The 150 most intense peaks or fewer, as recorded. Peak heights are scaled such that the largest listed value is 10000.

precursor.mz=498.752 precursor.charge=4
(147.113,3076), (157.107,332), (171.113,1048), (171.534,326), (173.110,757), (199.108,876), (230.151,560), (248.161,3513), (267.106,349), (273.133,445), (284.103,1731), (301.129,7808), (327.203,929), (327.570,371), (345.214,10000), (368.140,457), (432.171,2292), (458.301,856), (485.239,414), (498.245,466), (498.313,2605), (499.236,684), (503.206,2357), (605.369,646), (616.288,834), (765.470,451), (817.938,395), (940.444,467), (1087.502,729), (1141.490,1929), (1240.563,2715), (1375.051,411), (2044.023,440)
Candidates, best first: {"YHMALMAEHGVFFLPTK": 0.99}
Modified residues: none
Theoretical neutral mass: 1990.9797 Da
Matched intensity: 79%
Taxon: Nitrososphaera viennensis
Residues the ladder does not order: Y1-H2, M6-G10
Fragment assignments:
- 147.113: y1
- 248.161: y2
- 345.214: y3
- 173.110: y3++
- 458.301: y4
- 605.369: y5
- 301.129: b2
- 432.171: b3
- 503.206: b4
- 616.288: b5
- 1141.490: b10
- 1240.563: b11
- 230.151: y2-H2O
- 327.203: y3-H2O
- 273.133: a2
- 171.113: internal PT-CO
- 199.108: internal PT

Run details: The sample originates from Nitrososphaera viennensis EN76. Sample details: strain: EN76; material: cells; treatment: copper limitation (TETA chelator); time: 13 days; extract: TRIzol protein extract. Protease for the digest: trypsin. Instrument | Q Exactive Plus. Where isotope peaks gave a fragment's charge, it was converted to its singly charged m/z.